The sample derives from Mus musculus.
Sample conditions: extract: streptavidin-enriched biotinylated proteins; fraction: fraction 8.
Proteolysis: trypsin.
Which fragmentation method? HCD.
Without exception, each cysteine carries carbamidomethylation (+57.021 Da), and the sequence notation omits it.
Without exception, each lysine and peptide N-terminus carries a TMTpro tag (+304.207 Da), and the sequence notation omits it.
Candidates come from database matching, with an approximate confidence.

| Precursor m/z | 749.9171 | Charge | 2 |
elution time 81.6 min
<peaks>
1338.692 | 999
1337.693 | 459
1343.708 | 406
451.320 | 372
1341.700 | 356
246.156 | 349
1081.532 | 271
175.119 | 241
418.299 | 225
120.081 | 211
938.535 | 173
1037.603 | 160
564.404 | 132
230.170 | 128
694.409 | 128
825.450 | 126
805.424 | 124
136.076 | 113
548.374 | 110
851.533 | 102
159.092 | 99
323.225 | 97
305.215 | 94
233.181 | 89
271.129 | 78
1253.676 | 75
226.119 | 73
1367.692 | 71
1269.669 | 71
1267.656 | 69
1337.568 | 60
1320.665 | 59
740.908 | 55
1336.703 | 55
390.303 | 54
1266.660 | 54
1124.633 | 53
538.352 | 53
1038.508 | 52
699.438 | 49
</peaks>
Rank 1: LFEMLVSEAR, probability 99%
PTMs: only the fixed ones
Chemical formula: C61[13C]7H112N14[15N]2O19S
Theoretical neutral mass: 1497.8186 Da
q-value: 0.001
Protein's organism: Mus musculus
Neutral mass: 1497.820 Da
Order not shown by the fragments: F2-E3
Ions assigned:
- y1, 175.12
- y2, 246.16
- y7, 805.42
- y9, 1081.53
- b1, 418.30
- b3, 694.41
- b4, 825.45
- b5, 938.54
- b6, 1037.60
- b7, 1124.63
- b8, 1253.68
- a1, 390.30
- parent-H2O++, 740.91
- immonium F, 120.08
- tag ion, 305.22